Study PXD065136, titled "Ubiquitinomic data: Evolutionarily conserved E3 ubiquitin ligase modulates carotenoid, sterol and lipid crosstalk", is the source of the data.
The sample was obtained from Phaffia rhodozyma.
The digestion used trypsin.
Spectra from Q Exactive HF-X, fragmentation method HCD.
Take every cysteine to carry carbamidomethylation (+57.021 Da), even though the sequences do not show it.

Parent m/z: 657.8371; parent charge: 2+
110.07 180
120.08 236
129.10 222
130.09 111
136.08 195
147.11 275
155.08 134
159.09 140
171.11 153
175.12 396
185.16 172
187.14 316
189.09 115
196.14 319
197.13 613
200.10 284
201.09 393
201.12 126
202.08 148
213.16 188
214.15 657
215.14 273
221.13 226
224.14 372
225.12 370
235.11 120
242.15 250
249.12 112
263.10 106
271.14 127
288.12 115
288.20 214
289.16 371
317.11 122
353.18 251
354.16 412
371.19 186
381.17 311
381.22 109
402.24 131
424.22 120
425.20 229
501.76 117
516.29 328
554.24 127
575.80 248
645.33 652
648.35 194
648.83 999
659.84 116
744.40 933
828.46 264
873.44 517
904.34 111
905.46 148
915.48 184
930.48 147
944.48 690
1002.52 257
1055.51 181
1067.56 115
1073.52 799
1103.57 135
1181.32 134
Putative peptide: QLEAEVENIGGR 0.99
Elemental formula: C54H91N17O21
Error: +1.6 ppm
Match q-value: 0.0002
Protein match: mitochondrial processing peptidase (A0A0F7SIP6)
Location: 89-100
Observed mass: 1313.660 Da
Order not shown by the fragments: Q1-L2
Peaks accounted for: p-H2O²⁺ = 648.83 | y_7 = 744.40 | y_10 = 1073.52 | y_9 = 944.48 | a_2 = 214.15 | y_6 = 645.33 | y_8 = 873.44 | b_3-NH3 = 354.16 | y_1 = 175.12 | internal-EA = 201.09 | b_2-H2O = 224.14 | y_3 = 289.16 | b_2-NH3 = 225.12 | y_5 = 516.29 | b_3-H2O = 353.18 | b_2 = 242.15 | b_4-NH3 = 425.20 | b_3 = 371.19 | y_10-H2O = 1055.51 | internal-IG = 171.11 | y_4 = 402.24 | b_5-NH3 = 554.24 | b_4-H2O = 424.22